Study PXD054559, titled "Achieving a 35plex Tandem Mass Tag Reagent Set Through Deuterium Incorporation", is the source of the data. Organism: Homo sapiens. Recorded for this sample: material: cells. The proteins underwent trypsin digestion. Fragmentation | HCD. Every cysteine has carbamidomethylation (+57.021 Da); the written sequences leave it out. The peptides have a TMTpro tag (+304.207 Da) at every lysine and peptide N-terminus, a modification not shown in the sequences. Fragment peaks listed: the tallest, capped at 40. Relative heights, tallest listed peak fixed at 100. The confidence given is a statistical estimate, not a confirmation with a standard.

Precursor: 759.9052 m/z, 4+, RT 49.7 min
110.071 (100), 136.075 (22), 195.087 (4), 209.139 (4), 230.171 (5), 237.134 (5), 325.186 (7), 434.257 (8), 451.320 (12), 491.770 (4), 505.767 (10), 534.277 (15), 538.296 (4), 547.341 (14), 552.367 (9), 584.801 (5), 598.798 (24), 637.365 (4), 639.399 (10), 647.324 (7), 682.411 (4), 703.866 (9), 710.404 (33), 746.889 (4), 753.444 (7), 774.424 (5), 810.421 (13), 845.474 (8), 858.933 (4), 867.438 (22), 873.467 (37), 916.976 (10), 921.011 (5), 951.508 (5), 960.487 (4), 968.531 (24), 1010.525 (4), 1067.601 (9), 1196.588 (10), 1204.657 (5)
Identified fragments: 110.07 -> imm(H); 136.08 -> imm(Y); 195.09 -> int(HG); 209.14 -> int(VH-CO); 237.13 -> int(VH); 325.19 -> int(PLN); 434.26 -> b1; 451.32 -> y1; 505.77 -> b5 2+; 534.28 -> b6 2+; 538.30 -> int(PLNVN); 547.34 -> b2; 552.37 -> y2; 598.80 -> b7 2+; 637.37 -> int(PLNVNV); 639.40 -> y3; 647.32 -> b8 2+; 682.41 -> a3; 703.87 -> b9 2+; 710.40 -> b3; 753.44 -> y4; 810.42 -> b11 2+; 845.47 -> a4; 858.93 -> b12-NH3 2+; 867.44 -> b12 2+; 873.47 -> b4; 916.98 -> b13 2+; 921.01 -> y14 2+; 951.51 -> y6-NH3; 968.53 -> y6; 1010.53 -> b5; 1067.60 -> y7; 1196.59 -> b7; 1204.66 -> y8
First choice: ELYYHGEPLNVNVHVTNNSTK - very high
Modified residues: only the fixed ones
Elemental formula: C123[13C]14H212N32[15N]4O41
Intensity explained: 95%
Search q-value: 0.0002
Source protein: Beta-arrestin-2 (ARRB2, P32121)
Residues: 207-227
Residues whose order the peaks leave open: N10-V11, T16-N17